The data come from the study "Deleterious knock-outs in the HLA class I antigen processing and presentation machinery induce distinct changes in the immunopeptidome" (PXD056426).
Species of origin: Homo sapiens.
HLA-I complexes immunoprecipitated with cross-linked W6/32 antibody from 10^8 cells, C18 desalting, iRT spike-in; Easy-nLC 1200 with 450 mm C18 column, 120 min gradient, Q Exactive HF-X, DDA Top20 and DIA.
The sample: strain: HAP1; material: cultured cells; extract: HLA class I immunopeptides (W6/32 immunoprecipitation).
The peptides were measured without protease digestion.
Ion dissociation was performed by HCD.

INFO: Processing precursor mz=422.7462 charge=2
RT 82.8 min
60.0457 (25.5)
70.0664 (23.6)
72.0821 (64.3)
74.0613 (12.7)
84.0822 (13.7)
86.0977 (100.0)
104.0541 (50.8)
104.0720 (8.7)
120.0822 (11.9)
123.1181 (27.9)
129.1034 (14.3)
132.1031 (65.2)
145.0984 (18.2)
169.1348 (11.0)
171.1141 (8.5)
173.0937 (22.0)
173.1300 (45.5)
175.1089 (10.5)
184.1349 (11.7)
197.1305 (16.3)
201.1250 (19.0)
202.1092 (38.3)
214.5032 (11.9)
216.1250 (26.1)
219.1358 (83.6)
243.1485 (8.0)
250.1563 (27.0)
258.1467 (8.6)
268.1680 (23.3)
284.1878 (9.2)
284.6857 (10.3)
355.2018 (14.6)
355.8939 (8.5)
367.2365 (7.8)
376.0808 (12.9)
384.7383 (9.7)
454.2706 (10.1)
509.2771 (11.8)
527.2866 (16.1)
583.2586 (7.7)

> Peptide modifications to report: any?
No, there is none to report.

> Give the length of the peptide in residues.
Length: 9 residues.

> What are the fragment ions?
132.1031 → y1+ +L
219.1358 → y2+ +S
173.0937 → b2+ +TA
527.2866 → b6+
201.1250 → y2-H2O+
509.2771 → b6-H2O+
74.0613 → a1+
145.0984 → a2+
169.1348 → int. PV-CO
171.1141 → int. VA
197.1305 → int. PV
258.1467 → int. AVS
268.1680 → int. PVA
355.2018 → int. ASPV
367.2365 → int. PVAV
454.2706 → int. PVAVS
60.0457 → immonium S
70.0664 → immonium P
72.0821 → immonium V
86.0977 → immonium L/I

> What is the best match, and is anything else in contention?
TASPVAVSL (99%)